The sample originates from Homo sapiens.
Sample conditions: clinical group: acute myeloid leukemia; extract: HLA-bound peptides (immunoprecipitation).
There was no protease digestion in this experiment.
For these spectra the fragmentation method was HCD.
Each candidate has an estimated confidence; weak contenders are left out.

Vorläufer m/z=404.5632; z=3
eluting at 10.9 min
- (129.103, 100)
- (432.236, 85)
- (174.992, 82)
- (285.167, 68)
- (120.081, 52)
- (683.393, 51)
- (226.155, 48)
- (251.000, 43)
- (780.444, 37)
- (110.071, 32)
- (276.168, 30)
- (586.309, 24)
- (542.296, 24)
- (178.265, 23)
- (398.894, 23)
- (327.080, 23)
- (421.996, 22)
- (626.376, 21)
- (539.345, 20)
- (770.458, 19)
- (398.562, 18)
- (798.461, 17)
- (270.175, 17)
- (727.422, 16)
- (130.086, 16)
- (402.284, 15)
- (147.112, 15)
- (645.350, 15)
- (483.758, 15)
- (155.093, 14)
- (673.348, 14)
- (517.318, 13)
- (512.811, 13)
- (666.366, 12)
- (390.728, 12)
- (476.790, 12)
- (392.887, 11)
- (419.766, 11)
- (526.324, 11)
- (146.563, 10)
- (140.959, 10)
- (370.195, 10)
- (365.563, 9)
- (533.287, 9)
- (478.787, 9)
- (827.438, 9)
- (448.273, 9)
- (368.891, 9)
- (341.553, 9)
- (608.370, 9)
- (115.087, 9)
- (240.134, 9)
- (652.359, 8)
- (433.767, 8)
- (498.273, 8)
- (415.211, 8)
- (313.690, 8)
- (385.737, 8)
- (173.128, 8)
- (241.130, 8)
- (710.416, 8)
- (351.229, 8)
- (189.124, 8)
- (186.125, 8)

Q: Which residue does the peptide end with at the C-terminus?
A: K, lysine.

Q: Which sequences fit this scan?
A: RQFPGSHRVK
Est. probability: 0.99

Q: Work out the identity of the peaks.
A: y_1 +K 147.112, y_3 +RV 402.284, y_4 +H 539.345, y_4^2 270.175, y_5 +S 626.376, y_5^2 313.690, y_6 +G 683.393, y_7 +P 780.444, y_7^2 390.728, b_2 +RQ 285.167, b_3 +F 432.236, b_5 +PG 586.309, b_6 +S 673.348, b_8^2 +HR 483.758, b_9^2 +V 533.287, y_1-H2O 129.103, y_1-NH3 130.086, y_5-H2O 608.370, y_6-NH3 666.366, b_3-NH3 415.211, a_6 645.350, parent-H2O^3 398.562, parent-NH3^3 398.894, Imm-H 110.071, Imm-F 120.081

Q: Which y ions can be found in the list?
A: y1, y3, y4, y5, y6 and y7.